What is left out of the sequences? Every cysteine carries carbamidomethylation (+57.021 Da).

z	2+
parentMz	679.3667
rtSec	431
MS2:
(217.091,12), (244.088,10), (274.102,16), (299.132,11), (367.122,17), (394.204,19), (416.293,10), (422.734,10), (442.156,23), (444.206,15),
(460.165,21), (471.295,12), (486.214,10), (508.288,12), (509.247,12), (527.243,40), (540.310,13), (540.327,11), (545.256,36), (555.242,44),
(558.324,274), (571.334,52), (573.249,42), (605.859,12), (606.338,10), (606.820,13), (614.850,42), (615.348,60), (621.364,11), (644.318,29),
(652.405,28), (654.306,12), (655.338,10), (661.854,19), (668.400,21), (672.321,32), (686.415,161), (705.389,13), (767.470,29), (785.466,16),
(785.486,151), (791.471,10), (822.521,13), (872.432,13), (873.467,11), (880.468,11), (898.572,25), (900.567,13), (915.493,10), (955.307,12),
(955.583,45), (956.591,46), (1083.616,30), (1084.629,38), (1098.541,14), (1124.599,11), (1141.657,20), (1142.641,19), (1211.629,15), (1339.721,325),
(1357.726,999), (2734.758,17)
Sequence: ESGEGLVKPGGSLK (prob. 99%)
Formula: C58H100N16O21
Mass error: -4.5 ppm
Matched intensity: 73%
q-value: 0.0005
Order not fixed by the main ion series: P9-S12
Marked peaks:
m/z 1357.73: precursor
m/z 558.32: y6
m/z 686.42: y7
m/z 785.49: y8
m/z 615.35: y13++ M+1
m/z 571.33: y12++
m/z 956.59: y10 M+1
m/z 955.58: y10
m/z 555.24: b6-H2O
m/z 614.85: y13++
m/z 573.25: b6
m/z 1084.63: y11
m/z 545.26: a6
m/z 672.32: b7
m/z 767.47: y8-H2O
m/z 898.57: y9
m/z 442.16: b5-H2O
m/z 460.17: b5
m/z 668.40: y7-H2O
m/z 1141.66: y12
m/z 274.10: b3
m/z 1211.63: b13
m/z 1098.54: b12
m/z 540.31: y6-H2O
m/z 654.31: b7-H2O
m/z 299.13: internal PGGS
m/z 606.34: y13-NH3++

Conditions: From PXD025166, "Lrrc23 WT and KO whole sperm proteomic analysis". The sample material stems from Mus musculus. Recorded for this sample: material: sperm; genotype: Lrrc23 knockout; extract: urea lysate, trypsin digest. Enzyme: trypsin. Tandem mass spectra were obtained on timsTOF Pro.